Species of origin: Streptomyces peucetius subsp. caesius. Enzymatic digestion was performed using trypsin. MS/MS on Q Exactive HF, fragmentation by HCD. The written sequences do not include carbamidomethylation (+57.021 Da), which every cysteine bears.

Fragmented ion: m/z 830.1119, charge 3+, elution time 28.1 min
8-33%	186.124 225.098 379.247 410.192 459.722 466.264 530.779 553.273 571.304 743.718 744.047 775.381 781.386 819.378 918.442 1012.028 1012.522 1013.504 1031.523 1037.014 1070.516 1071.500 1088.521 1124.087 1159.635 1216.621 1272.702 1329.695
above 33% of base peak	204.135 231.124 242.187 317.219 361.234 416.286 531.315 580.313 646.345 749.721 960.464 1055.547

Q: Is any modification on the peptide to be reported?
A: Yes, the peptide is modified: deamidation on N18.

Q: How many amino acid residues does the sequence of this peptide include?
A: Residue count: 23.

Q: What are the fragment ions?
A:
y2: 204.135
y3: 317.219
y4: 416.286
y5: 531.315
y6: 646.345
y7: 775.381
y9: 960.464
y10: 1088.521
y11: 1216.621
y12: 1329.695
y19(2+): 1012.028
y20(2+): 1055.547
y21(2+): 1124.087
y21(3+): 749.721
b2: 242.187
b3: 379.247
b9(2+): 466.264
b10(2+): 530.779
b11: 1159.635
b11(2+): 580.313
b12: 1272.702
b19(2+): 1037.014
y2-H2O: 186.124
y10-H2O: 1070.516
y10-NH3: 1071.500
b3-H2O: 361.234
b11-H2O(2+): 571.304
int(HS): 225.098
y19(2+) 13C: 1012.522

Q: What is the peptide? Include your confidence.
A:
1) LKHSGASLHEVIKQGQEN[+0.9840]DVIGK: high, 99%